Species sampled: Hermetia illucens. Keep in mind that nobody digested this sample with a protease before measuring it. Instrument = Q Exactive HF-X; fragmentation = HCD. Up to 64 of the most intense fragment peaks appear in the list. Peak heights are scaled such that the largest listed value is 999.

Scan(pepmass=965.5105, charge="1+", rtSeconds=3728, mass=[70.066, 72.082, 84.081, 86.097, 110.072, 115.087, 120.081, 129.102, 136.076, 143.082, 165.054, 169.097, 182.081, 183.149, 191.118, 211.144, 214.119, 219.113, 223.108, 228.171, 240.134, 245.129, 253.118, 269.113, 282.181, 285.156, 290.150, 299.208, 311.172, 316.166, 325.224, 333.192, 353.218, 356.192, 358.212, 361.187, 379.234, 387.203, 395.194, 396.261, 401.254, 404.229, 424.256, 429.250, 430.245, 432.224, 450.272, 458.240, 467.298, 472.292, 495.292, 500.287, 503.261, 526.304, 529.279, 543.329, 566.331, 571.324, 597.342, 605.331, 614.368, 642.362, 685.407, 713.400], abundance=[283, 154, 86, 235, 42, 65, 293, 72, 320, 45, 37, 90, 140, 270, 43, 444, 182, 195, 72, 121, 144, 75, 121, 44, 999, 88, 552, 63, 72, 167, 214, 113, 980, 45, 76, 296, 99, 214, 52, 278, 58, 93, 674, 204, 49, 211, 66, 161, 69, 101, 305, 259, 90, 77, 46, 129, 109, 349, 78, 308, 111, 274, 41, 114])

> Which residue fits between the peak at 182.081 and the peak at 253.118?
Delta = 71.037; match: alanine (A) (residue mass 71.037).

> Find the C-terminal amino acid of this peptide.
The residue is tyrosine (Y).

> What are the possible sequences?
FAAAPLAAAY
Match confidence: very strong, 99%

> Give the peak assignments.
y1 = 182.081 | y2 = 253.118 | y4 = 395.194 | y6 = 605.331 | b2 = 219.113 | b3 = 290.150 | b4 = 361.187 | b5 = 458.240 | b6 = 571.324 | b7 = 642.362 | b8 = 713.400 | a2 = 191.118 | a4 = 333.192 | a5 = 430.245 | a6 = 543.329 | a7 = 614.368 | a8 = 685.407 | int(AAA) = 214.119 | int(AAP) = 240.134 | int(APL) = 282.181 | int(AAAP) = 311.172 | int(AAPL) = 353.218 | int(PLAAA) = 424.256 | immonium P = 70.066 | immonium L/I = 86.097 | immonium F = 120.081 | immonium Y = 136.076

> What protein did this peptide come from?
Cuticle protein 16.5 (HERILL_LOCUS5705, A0A7R8UL81), residues 99 to 108; number of other genes with the same peptide: 1.